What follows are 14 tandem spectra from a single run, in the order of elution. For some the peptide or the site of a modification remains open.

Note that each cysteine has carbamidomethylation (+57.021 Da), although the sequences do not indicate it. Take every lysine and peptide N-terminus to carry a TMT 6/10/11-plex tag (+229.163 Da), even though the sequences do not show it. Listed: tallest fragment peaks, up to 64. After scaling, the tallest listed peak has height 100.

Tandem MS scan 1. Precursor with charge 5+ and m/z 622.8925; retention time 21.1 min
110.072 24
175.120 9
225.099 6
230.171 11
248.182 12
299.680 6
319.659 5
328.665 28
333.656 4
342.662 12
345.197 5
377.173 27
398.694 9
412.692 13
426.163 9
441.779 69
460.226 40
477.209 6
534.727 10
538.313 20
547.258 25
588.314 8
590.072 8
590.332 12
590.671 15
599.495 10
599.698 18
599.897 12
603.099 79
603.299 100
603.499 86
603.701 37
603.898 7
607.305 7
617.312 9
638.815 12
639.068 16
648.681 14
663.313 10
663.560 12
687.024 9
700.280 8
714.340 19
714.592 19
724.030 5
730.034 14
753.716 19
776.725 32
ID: DDSHS(ph)AEDSEDEKEDHKNVR isolated at M+1 (0.95)
Matched peaks: 110.072 = immonium H, 175.120 = y1, 225.099 = internal SH, 230.171 = cleaved tag, 333.656 = b4-H2O²⁺, 342.662 = b4²⁺, 345.197 = b1, 377.173 = b5-H3PO4²⁺, 412.692 = b6-H3PO4²⁺, 426.163 = b5²⁺, 441.779 = y5²⁺, 460.226 = b2, 477.209 = b7-H3PO4²⁺, 534.727 = b8-H3PO4²⁺, 538.313 = y9³⁺, 547.258 = b3, 603.099 = precursor-H3PO4⁵⁺, 603.299 = precursor-H3PO4⁵⁺ iso1, 603.499 = precursor-H3PO4⁵⁺ iso2, 603.701 = precursor-H3PO4⁵⁺ iso3, 648.681 = y12³⁺, 687.024 = y13³⁺, 700.280 = b11-H3PO4²⁺, 730.034 = y14³⁺, 753.716 = y15³⁺

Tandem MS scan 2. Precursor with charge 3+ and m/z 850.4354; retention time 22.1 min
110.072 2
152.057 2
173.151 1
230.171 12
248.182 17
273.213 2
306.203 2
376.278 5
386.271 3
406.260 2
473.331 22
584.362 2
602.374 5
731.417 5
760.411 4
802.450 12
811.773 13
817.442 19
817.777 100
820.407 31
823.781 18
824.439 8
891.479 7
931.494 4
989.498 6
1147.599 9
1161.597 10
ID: RRS(ph)VTPPEEQQEAEEPK isolated at M+1 (0.90) / RRSVT(ph)PPEEQQEAEEPK isolated at M+1 (0.05)
Matched peaks (best match): 230.171 = cleaved tag, 306.203 = b3-H3PO4²⁺, 376.278 = y1, 386.271 = b1, 406.260 = b5-H3PO4²⁺, 473.331 = y2, 584.362 = y3-H2O, 602.374 = y3, 731.417 = y4, 760.411 = b11-H3PO4²⁺, 802.450 = y5, 817.442 = precursor-H3PO4³⁺, 817.777 = precursor-H3PO4³⁺ iso1, 820.407 = y12²⁺, 891.479 = b5-H2O, 931.494 = y6

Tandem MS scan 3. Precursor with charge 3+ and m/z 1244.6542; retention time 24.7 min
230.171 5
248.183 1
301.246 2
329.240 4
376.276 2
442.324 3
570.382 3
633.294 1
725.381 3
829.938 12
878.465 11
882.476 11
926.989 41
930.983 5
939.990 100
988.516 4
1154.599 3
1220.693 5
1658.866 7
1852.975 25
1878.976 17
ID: VIQWCTHHKDDPPPPEDDENKEK isolated at M+1 (0.90)
Matched peaks: 230.171 = cleaved tag, 301.246 = a1, 329.240 = b1, 376.276 = y1, 442.324 = b2, 570.382 = b3, 633.294 = internal PPPPED, 725.381 = internal HKDD, 829.938 = y10²⁺, 878.465 = y11²⁺, 882.476 = b10²⁺, 926.989 = y12²⁺, 930.983 = b11-H2O²⁺, 939.990 = b11²⁺, 988.516 = b12²⁺, 1154.599 = b7, 1220.693 = y6, 1658.866 = y10, 1852.975 = y12, 1878.976 = b11

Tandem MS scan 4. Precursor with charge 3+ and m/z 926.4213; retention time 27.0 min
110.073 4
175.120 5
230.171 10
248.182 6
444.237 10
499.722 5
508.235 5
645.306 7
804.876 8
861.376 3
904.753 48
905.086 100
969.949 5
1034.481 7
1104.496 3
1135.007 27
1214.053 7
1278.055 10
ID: ENGDESHLPERDSLSEEDWM(ox)R isolated at M+1 (0.90)
Matched peaks: 110.073 = immonium H, 175.120 = y1, 230.171 = cleaved tag, 444.237 = y3-CH4SO, 499.722 = b7²⁺, 508.235 = y3, 645.306 = b4, 804.876 = b12²⁺, 861.376 = b6, 904.753 = precursor-CH4SO³⁺, 905.086 = precursor-CH4SO³⁺ iso1, 1104.496 = y9-CH4SO, 1135.007 = b18²⁺

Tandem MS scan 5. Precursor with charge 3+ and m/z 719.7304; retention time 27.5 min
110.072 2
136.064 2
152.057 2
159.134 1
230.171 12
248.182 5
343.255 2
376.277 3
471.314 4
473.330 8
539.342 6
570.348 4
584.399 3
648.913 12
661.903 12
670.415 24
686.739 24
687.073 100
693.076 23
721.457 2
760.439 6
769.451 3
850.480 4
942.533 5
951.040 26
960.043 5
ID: LQLHES(ph)QKDYK isolated at M+1 (0.98)
Matched peaks: 110.072 = immonium H, 230.171 = cleaved tag, 343.255 = b1, 376.277 = y1, 471.314 = b2, 539.342 = y2, 570.348 = y5²⁺, 584.399 = b3, 686.739 = precursor-H3PO4³⁺, 687.073 = precursor-H3PO4³⁺ iso1, 721.457 = b4, 760.439 = b9-H3PO4²⁺

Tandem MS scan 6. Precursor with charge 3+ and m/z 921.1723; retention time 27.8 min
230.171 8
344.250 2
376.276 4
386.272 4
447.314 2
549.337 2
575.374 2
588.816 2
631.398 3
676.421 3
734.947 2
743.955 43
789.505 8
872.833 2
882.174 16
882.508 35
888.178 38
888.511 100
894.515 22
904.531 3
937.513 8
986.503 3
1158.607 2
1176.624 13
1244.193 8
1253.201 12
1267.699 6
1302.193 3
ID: RYPSSISSS(ph)PQKDLTQAK isolated at M+1 (0.75) / RYPS(ph)SISSSPQKDLTQAK isolated at M+1 (0.05) / RYPSS(ph)ISSSPQKDLTQAK isolated at M+1 (0.05) / RYPSSIS(ph)SSPQKDLTQAK isolated at M+1 (0.05)
Matched peaks (best match): 230.171 = cleaved tag, 376.276 = y1, 386.272 = b1, 447.314 = y2, 549.337 = b2, 575.374 = y3, 588.816 = b9-H3PO4²⁺, 631.398 = y7²⁺, 676.421 = y4, 734.947 = y9-H2O²⁺, 743.955 = y9²⁺, 789.505 = y5, 888.178 = precursor-H3PO4³⁺, 888.511 = precursor-H3PO4³⁺ iso1, 904.531 = y6, 937.513 = b13-H3PO4²⁺, 986.503 = b13²⁺, 1176.624 = b9-H3PO4

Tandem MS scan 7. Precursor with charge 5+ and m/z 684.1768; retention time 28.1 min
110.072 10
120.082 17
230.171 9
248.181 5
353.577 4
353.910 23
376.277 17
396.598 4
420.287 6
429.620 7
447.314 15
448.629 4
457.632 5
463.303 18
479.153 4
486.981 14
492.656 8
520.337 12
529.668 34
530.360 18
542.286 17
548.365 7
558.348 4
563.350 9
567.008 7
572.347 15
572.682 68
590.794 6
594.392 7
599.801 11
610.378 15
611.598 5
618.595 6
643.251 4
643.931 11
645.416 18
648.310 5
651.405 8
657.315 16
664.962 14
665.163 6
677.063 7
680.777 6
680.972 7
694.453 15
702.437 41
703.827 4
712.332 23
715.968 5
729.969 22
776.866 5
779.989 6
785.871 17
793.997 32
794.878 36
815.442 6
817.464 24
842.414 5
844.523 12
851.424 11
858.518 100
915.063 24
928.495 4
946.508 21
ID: KKDQVTAQEIFQDN(deam)HEDGPTAK (0.80) / KKDQVTAQEIFQDNHEDGPTAK isolated at M+1 (0.15)
Matched peaks (best match): 110.072 = immonium H, 120.082 = immonium F, 230.171 = cleaved tag, 353.910 = b3³⁺, 376.277 = y1, 396.598 = b4³⁺, 429.620 = b5³⁺, 447.314 = y2, 463.303 = b6³⁺, 486.981 = b7³⁺, 529.668 = b8³⁺, 530.360 = b3²⁺, 542.286 = y8²⁺, 548.365 = y3, 572.682 = b9³⁺, 590.794 = y9-H2O²⁺, 594.392 = b4²⁺, 599.801 = y9²⁺, 610.378 = b10³⁺, 643.931 = b5²⁺, 645.416 = y4, 648.310 = y10-H2O²⁺, 657.315 = y10²⁺, 680.777 = precursor-NH3⁵⁺, 680.972 = precursor-NH3⁵⁺ iso1, 694.453 = b6²⁺, 702.437 = y5, 729.969 = b7²⁺, 785.871 = y12-H2O²⁺, 793.997 = b8²⁺, 794.878 = y12²⁺, 817.464 = y6, 842.414 = y13-H2O²⁺, 851.424 = y13²⁺, 858.518 = b9²⁺, 915.063 = b10²⁺, 928.495 = y7-H2O, 946.508 = y7

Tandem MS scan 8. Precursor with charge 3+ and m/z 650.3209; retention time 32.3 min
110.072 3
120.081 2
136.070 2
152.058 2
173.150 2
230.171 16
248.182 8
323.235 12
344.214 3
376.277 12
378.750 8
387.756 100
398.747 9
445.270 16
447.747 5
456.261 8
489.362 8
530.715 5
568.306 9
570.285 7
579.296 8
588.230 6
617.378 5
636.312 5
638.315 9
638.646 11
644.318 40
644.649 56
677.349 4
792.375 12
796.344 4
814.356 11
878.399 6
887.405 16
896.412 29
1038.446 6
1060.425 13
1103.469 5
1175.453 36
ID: NFGEDMDDERLK and a sodium ion in place of a proton (+21.982 Da), position not fixed by the fragments (0.90)
Matched peaks: 120.081 = immonium F, 230.171 = cleaved tag, 323.235 = y3²⁺, 344.214 = b1, 376.277 = y1, 378.750 = y4-H2O²⁺, 387.756 = y4²⁺, 445.270 = y5²⁺, 489.362 = y2, 570.285 = y7-H2O²⁺, 579.296 = y7²⁺, 644.318 = precursor-H2O³⁺, 644.649 = precursor-NH3³⁺, 677.349 = b4, 792.375 = b5, 1060.425 = b7, 1175.453 = b8

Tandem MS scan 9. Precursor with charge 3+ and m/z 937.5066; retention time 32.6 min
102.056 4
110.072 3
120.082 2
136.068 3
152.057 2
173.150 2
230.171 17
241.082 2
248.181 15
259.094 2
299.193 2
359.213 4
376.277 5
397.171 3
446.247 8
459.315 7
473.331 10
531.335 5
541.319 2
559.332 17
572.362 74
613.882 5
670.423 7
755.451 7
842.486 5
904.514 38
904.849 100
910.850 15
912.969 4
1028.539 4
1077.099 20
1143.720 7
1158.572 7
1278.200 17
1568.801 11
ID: ESLPVSGEESQLT(ph)PEKSPK isolated at M+1 (0.99)
Matched peaks: 102.056 = immonium E, 230.171 = cleaved tag, 241.082 = internal EE-H2O, 259.094 = internal EE, 359.213 = b1, 376.277 = y1, 446.247 = b2, 459.315 = y4²⁺, 473.331 = y2, 531.335 = a3, 541.319 = b3-H2O, 559.332 = b3, 572.362 = y6²⁺, 613.882 = y7-H3PO4²⁺, 670.423 = y8-H3PO4²⁺, 755.451 = b5, 842.486 = b6, 904.514 = precursor-H3PO4³⁺, 904.849 = precursor-H3PO4³⁺ iso1, 1077.099 = y16-H3PO4²⁺, 1143.720 = y6, 1568.801 = b13-H3PO4

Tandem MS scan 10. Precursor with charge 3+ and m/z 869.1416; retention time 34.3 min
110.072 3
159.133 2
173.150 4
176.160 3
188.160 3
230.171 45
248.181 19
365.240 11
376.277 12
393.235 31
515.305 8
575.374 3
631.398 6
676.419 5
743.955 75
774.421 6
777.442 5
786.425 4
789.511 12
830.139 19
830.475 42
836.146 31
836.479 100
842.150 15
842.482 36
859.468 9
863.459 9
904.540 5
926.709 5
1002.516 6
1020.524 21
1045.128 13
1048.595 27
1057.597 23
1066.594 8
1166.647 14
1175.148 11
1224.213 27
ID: YPSSISSS(ph)PQKDLTQAK isolated at M+1 (0.65) / YPSSIS(ph)SSPQKDLTQAK isolated at M+1 (0.15) / YPSSISS(ph)SPQKDLTQAK isolated at M+1 (0.15)
Matched peaks (best match): 230.171 = cleaved tag, 365.240 = a1, 376.277 = y1, 393.235 = b1, 575.374 = y3, 631.398 = y7²⁺, 676.419 = y4, 743.955 = y9²⁺, 777.442 = b5, 789.511 = y5, 836.146 = precursor-H3PO4³⁺, 836.479 = precursor-H3PO4³⁺ iso1, 859.468 = b12-H3PO4²⁺, 904.540 = y6, 1020.524 = b8-H3PO4, 1057.597 = y16-H3PO4²⁺

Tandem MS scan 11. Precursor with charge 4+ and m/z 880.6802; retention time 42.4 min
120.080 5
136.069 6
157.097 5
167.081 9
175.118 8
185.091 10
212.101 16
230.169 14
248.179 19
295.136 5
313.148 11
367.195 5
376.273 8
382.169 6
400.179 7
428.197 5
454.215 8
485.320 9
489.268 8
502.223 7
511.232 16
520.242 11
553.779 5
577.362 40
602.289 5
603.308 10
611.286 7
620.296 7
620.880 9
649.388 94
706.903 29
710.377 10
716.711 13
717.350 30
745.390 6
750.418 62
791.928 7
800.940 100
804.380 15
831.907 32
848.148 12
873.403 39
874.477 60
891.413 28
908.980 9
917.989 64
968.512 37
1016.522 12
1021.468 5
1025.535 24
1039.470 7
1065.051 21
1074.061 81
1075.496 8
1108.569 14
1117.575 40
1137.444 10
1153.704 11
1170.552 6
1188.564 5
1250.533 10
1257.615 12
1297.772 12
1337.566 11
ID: MQNNSSP(ox)S(ph)ISPNTSFTSDGSPSPLGGIKR isolated at M+2 (0.85) / MQNNSSPS(ph)ISP(ox)NTSFTSDGSPSPLGGIKR isolated at M+2 (0.10)
Matched peaks (best match): 120.080 = immonium F, 157.097 = internal SP-CO, 167.081 = internal SP-H2O, 175.118 = y1, 185.091 = internal SP, 212.101 = internal PN, 230.169 = cleaved tag, 295.136 = internal PNT-H2O, 313.148 = internal PNT, 400.179 = internal SPNT, 485.320 = y7²⁺, 489.268 = b2, 577.362 = y9²⁺, 603.308 = b3, 620.880 = y10²⁺, 649.388 = y11²⁺, 706.903 = y12²⁺, 717.350 = b4, 745.390 = y20³⁺, 750.418 = y13²⁺, 791.928 = y14-H2O²⁺, 800.940 = y14²⁺, 804.380 = b5, 873.403 = b6-H2O, 874.477 = y15²⁺, 891.413 = b6, 908.980 = y16-H2O²⁺, 917.989 = y16²⁺, 968.512 = y17²⁺, 1016.522 = y18-H2O²⁺, 1025.535 = y18²⁺, 1065.051 = y19-H2O²⁺, 1074.061 = y19²⁺, 1108.569 = y20-H2O²⁺, 1117.575 = y20²⁺, 1257.615 = y22²⁺, 1297.772 = y11

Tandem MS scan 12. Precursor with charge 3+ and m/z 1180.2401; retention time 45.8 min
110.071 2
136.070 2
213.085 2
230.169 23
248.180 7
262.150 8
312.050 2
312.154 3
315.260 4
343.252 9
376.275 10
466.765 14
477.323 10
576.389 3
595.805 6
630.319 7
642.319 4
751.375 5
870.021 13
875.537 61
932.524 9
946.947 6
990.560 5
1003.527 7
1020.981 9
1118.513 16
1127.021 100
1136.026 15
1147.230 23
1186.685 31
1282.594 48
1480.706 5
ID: RRQFDEES(ph)LESFSSMPDPVDPTTVTK isolated at M+2 (0.85) / another sequence or form (0.15)
Matched peaks: 213.085 = internal PD, 230.169 = cleaved tag, 312.154 = internal DPV, 376.275 = y1, 466.765 = b5²⁺, 477.323 = y2, 576.389 = y3, 595.805 = b7²⁺, 630.319 = b8-H3PO4²⁺, 751.375 = b10-H3PO4²⁺, 875.537 = y6, 932.524 = b5, 990.560 = y7, 1020.981 = b15-H3PO4²⁺, 1127.021 = b17-H3PO4²⁺, 1186.685 = y9, 1282.594 = b20-H3PO4²⁺

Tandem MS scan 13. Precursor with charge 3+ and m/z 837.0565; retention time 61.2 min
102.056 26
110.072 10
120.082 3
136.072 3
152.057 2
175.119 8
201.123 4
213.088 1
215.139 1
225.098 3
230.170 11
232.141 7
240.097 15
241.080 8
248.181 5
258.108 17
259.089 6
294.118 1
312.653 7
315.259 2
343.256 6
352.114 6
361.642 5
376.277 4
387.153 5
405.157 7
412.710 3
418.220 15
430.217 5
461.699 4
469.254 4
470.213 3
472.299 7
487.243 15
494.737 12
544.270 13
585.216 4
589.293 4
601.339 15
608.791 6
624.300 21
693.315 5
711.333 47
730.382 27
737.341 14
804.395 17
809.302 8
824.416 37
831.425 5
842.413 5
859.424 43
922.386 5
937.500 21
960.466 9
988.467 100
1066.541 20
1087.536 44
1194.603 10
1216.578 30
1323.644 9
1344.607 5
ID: IEEEEEVEQELLSHS(ph)WGR isolated at M+1 (0.99)
Matched peaks: 102.056 = immonium E, 110.072 = immonium H, 175.119 = y1, 201.123 = internal LS, 225.098 = internal SH, 230.170 = cleaved tag, 232.141 = y2, 240.097 = internal EQ-H2O, 258.108 = internal EQ, 312.653 = y5-H3PO4²⁺, 315.259 = a1, 343.256 = b1, 361.642 = y5²⁺, 387.153 = internal EQE, 405.157 = y6²⁺, 412.710 = y7-H3PO4²⁺, 418.220 = y3, 461.699 = y7²⁺, 469.254 = y8-H3PO4²⁺, 472.299 = b2, 487.243 = y4-H3PO4, 585.216 = y4, 601.339 = b3, 624.300 = y5-H3PO4, 711.333 = y6-H3PO4, 730.382 = b4, 809.302 = y6, 824.416 = y7-H3PO4, 831.425 = a5, 859.424 = b5, 922.386 = y7, 937.500 = y8-H3PO4, 960.466 = a6, 988.467 = b6, 1066.541 = y9-H3PO4, 1087.536 = b7, 1194.603 = y10-H3PO4, 1216.578 = b8, 1323.644 = y11-H3PO4

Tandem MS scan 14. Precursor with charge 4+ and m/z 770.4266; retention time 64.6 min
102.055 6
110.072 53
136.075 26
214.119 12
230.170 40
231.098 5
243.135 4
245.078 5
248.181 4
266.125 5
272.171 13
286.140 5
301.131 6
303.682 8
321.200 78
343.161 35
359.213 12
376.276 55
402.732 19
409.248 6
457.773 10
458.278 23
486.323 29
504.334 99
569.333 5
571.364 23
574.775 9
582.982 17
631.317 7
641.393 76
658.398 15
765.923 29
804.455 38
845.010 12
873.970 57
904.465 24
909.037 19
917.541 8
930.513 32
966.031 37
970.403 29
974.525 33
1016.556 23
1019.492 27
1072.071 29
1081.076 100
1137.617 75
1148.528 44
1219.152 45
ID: EVLSMDDEIQKLATELYHQK isolated at M+1 (0.99)
Matched peaks: 102.055 = immonium E, 110.072 = immonium H, 136.075 = immonium Y, 230.170 = cleaved tag, 231.098 = internal TE, 243.135 = internal EI, 245.078 = internal DE, 266.125 = internal HQ, 301.131 = internal YH, 321.200 = y3²⁺, 359.213 = b1, 376.276 = y1, 402.732 = y4²⁺, 458.278 = b2, 486.323 = y2-H2O, 504.334 = y2, 571.364 = b3, 641.393 = y3, 658.398 = b4, 765.923 = precursor-NH3⁴⁺, 804.455 = y4, 845.010 = y10²⁺, 873.970 = b11²⁺, 904.465 = b6, 909.037 = y11²⁺, 917.541 = y5, 930.513 = b12²⁺, 966.031 = b13²⁺, 1016.556 = b14²⁺, 1019.492 = b7, 1072.071 = b15-H2O²⁺, 1081.076 = b15²⁺, 1137.617 = b16²⁺, 1148.528 = b8, 1219.152 = b17²⁺

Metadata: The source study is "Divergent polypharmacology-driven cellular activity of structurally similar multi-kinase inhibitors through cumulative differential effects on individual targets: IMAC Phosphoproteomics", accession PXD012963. The sample was taken from Homo sapiens. Sample details: strain: NCI-H1155; material: cells; health: lung cancer cell line; dose: 1 µM; time: 3 h; extract: IMAC phosphopeptide enrichment; tmt channels: DMSO vehicle, foretinib, cabozantinib (duplicates each). The digest was prepared with trypsin. Analysis was carried out on Q Exactive.